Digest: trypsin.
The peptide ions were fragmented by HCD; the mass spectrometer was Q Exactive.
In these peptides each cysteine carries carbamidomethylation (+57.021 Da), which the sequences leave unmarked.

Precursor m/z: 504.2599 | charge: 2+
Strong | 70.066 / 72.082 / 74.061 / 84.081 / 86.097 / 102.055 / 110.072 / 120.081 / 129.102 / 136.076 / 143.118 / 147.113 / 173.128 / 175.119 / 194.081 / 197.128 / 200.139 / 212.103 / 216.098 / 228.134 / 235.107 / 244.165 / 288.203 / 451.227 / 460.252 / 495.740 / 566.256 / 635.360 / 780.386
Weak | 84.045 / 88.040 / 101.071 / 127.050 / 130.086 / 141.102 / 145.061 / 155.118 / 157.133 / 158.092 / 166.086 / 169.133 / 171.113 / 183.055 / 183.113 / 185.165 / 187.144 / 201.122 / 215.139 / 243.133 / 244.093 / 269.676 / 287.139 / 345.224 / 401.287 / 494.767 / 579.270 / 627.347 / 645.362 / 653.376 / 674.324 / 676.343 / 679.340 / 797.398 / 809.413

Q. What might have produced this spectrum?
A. NITLN(deam)FER
Confidence in the match: firm, 99%

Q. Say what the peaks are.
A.
Imm-T	74.061
Imm-E-H2O	84.045
Imm-L/I	86.097
Imm-E	102.055
Imm-F	120.081
y1-NH3	158.092
y1	175.119
a2	200.139
b2	228.134
y3	451.227
y4	566.256
y5	679.340
y6	780.386

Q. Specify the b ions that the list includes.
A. b2.

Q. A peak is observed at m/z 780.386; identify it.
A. At m/z 780.386: y6, corresponding to the last 6 residues (TLNFER), charge 1+.

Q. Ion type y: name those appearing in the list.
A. y1, y3, y4, y5 and y6.